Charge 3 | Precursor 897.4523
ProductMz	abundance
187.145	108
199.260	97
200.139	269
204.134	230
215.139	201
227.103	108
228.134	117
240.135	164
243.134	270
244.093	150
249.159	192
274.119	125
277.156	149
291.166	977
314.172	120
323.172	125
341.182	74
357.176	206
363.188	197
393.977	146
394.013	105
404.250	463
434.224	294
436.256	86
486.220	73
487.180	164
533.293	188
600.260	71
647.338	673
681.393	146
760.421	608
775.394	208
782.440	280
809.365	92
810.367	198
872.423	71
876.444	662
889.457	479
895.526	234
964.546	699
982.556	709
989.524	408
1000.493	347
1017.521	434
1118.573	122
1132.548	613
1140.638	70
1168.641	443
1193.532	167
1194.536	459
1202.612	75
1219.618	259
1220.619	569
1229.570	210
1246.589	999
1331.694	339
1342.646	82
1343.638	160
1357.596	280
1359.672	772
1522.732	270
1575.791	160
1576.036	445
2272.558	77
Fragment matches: 204.134 (y2), 291.166 (y3), 404.250 (y4), 533.293 (y5), 647.338 (y6), 760.421 (y7), 889.457 (y8), 1017.521 (y9), 1132.548 (y10), 1246.589 (y11), 1359.672 (y12), 1522.732 (y13), 243.134 (b2), 314.172 (b3), 681.393 (b7), 782.440 (b8), 895.526 (b9), 982.556 (b10), 1168.641 (b11), 1331.694 (b12), 1000.493 (y9-17), 1229.570 (y11-17), 1342.646 (y12-17), 964.546 (b10-18), 215.139 (a2), 1140.638 (a11), 200.139 (int AK), 228.134 (int LN), 240.135 (int PAA), 244.093 (int DQ), 249.159 (int YL-28), 274.119 (int SW), 277.156 (int YL), 341.182 (int PAAT), 357.176 (int EIN), 486.220 (int DQEI), 487.180 (int NDQE)
Assignment: LEAKPAATLSWYLNDQEINEISGK - 90%
Modified residues: none
Chemical formula: C120H188N30O40
Theoretical neutral mass: 2689.3599 Da
Matched intensity: 69%
Cleavages seen: 18 of 23
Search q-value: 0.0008
Measured neutral mass: 2689.335 Da

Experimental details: Sample: Schistosoma mansoni. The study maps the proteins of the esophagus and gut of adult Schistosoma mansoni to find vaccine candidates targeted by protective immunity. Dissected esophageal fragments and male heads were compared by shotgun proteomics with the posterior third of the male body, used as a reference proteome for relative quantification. Recorded for this sample: material: esophageal fragment; time: adult, 45 days after mouse infection. Protease: trypsin.